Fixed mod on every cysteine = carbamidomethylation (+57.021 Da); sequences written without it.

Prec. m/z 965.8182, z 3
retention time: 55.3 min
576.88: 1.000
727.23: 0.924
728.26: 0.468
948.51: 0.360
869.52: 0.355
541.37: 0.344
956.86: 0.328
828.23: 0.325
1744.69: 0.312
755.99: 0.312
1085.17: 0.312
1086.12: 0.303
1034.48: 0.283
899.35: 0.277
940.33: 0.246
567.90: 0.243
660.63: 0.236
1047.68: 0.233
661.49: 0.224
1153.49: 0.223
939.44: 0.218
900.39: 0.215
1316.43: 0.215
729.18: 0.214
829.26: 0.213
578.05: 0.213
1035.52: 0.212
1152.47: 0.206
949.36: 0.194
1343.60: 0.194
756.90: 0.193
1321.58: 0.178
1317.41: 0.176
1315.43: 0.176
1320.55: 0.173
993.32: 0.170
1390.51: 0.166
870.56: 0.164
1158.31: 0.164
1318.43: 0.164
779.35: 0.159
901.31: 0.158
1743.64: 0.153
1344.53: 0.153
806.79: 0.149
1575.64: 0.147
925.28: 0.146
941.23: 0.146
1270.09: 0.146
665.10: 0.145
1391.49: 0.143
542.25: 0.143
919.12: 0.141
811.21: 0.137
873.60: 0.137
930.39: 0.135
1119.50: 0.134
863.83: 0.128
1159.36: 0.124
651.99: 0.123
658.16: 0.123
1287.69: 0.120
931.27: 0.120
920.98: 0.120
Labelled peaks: y7 = 727.23 | y8 +T = 828.23 | y9 +A = 899.35 | y12 +PGV = 1152.47 | y12++ = 576.88 | y14 +PA = 1320.55 | y18++ = 869.52 | y19++ +V = 919.12 | y22++ +GVT = 1047.68 | y24++ +GS = 1119.50 | y27++ +TAE = 1270.09 | b7 = 658.16 | b13 = 1158.31 | b14 +E = 1287.69 | b17 +GCA = 1575.64 | b19 +PA = 1743.64 | b20++ +P = 920.98 | b23++ +GVA = 1034.48 | b24++ +T = 1085.17 | y8-NH3 = 811.21 | b17-H2O++ = 779.35 | a11 = 930.39 | b11-H2O or b21-H2O++ = 940.33 | y7 isotope = 728.26 | y8 isotope = 829.26 | b13 isotope = 1159.36 | y14 isotope = 1321.58
First choice: ISGVTAEGSGVTVEGCAPAPGVATPPLADSK [90%]
PTMs: only the fixed ones; Molecular formula: C123H203N33O45S; Theoretical neutral mass: 2894.4332 Da; Precursor error: -0.1 ppm; Share of listed intensity explained: 48%; Bonds covered: 12 of 30; Residues whose order the peaks leave open: I1-V4, T5-E7, G8-S9, G10-T12, G15-A17, P18-A19, G21-V22, P25-K31

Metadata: The digesting enzyme was trypsin. Fragmentation = CID. MS2 resolution: low (0.5 m/z tolerance).